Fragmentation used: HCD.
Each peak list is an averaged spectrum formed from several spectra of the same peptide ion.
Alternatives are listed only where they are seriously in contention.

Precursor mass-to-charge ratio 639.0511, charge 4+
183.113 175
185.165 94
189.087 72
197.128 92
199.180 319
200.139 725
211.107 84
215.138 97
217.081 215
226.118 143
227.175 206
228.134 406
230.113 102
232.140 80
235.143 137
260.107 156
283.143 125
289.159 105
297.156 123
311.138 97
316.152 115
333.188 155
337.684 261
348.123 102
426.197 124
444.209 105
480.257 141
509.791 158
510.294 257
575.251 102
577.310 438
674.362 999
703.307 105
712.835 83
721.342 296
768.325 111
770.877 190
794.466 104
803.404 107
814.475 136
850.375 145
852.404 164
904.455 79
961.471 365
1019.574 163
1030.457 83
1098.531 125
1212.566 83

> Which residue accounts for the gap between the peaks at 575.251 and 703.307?
The gap equals 128.056 and corresponds to glutamine (Q), which has a residue mass of 128.059.

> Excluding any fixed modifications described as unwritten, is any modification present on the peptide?
The answer is no.

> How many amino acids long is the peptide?
22 residues.

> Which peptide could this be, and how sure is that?
NLSEMQFYVTQNHGTEPPFTGR
Match confidence: 99%
Other candidates: none close

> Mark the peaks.
189.087 internal SE-CO, 200.139 a2, 211.107 b2-NH3, 217.081 internal SE, 228.134 b2, 230.113 internal TQ, 232.140 y2, 260.107 internal MQ, 283.143 internal FY-CO, 289.159 y5²⁺, 297.156 b3-H2O, 311.138 internal FY, 333.188 y3, 337.684 y6²⁺, 348.123 internal SEM, 426.197 b4-H2O, 444.209 b4, 480.257 y4, 575.251 b5, 577.310 y5, 674.362 y6, 703.307 b6, 712.835 y13-NH3²⁺, 721.342 y13²⁺, 770.877 y14²⁺, 803.404 y7, 850.375 b7, 852.404 y15²⁺, 904.455 y8, 961.471 y9, 1098.531 y10, 1212.566 y11